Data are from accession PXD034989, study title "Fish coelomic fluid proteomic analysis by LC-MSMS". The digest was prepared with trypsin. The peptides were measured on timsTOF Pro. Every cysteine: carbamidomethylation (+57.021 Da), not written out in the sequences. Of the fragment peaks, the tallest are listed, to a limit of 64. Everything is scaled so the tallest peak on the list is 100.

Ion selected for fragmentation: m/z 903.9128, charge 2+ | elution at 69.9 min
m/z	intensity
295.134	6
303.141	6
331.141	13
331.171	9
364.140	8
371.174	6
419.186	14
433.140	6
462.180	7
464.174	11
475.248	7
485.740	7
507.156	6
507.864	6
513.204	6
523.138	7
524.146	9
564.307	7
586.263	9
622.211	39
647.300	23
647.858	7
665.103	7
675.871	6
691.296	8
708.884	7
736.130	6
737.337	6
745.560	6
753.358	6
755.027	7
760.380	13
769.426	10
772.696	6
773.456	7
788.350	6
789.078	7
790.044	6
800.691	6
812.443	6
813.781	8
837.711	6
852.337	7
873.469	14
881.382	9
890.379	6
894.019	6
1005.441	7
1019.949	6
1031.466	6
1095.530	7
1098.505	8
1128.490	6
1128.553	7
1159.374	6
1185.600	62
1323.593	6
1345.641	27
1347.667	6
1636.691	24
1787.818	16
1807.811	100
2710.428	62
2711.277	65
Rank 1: AVCMCPSQLLLDEDR
Match probability: 99%
Elemental formula: C73H123N21O26S3
Bonds covered: 8 of 14
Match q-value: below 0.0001
Protein match: Low-density lipoprotein receptor-related protein 2-like isoform X2 (LOC113072713, A0A6P6MYQ4)
Protein positions: 831-845
Identified fragments: {"y3 +EDR": 419.186, "y5 +LD": 647.300, "y6 +L": 760.380, "y7 +L": 873.469, "y10 +PSQ": 1185.600, "y11 +C": 1345.641, "y13 +CM": 1636.691, "b3 +AVC": 331.141, "b4 +M": 462.180, "b5 +C": 622.211}